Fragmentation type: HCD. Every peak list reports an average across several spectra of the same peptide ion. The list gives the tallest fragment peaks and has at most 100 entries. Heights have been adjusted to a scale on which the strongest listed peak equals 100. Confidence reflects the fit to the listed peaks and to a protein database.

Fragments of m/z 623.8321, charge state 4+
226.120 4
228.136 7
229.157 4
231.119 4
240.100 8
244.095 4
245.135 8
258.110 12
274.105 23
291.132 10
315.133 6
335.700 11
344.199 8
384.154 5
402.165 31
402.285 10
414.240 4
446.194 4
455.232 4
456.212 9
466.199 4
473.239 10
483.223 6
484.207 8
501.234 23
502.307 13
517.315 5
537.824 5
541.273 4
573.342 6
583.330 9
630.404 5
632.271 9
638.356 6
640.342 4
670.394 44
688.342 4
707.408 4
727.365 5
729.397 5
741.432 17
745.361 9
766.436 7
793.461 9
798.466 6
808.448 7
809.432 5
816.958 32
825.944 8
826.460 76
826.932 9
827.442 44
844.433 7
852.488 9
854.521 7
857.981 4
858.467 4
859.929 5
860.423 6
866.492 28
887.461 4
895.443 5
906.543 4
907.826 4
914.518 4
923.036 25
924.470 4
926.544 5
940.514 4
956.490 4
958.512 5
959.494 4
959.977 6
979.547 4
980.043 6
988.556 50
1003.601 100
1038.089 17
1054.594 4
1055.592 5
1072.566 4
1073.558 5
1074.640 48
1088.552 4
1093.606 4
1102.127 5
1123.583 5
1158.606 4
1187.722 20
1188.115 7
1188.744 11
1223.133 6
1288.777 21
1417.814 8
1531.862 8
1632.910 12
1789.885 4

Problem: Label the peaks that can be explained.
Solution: 228.14 (int QV) | 240.10 (int EQ-H2O) | 244.10 (int NE) | 258.11 (int EQ) | 274.11 (b3+) | 315.13 (int GEQ) | 384.15 (b4-H2O+) | 402.17 (b4+) | 402.29 (y3+) | 446.19 (int TNET) | 473.24 (a5+) | 483.22 (b5-H2O+) | 484.21 (b5-NH3+) | 501.23 (b5+) | 502.31 (y8++) | 517.32 (y4+) | 537.82 (y9++) | 630.40 (y5+) | 766.44 (y13++) | 793.46 (y6+) | 808.45 (y14-NH3++) | 816.96 (y14++) | 857.98 (y15-NH3++) | 860.42 (b8+) | 866.49 (y15++) | 906.54 (y7+) | 914.52 (y16-NH3++) | 923.04 (y16++) | 1003.60 (y8+) | 1074.64 (y9+) | 1187.72 (y10+) | 1188.74 (y10+ 13C) | 1288.78 (y11+) | 1417.81 (y12+) | 1531.86 (y13+) | 1632.91 (y14+)

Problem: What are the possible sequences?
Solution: SGEQVM(ox)LVTNETLAPLYLDKVR, probability 99%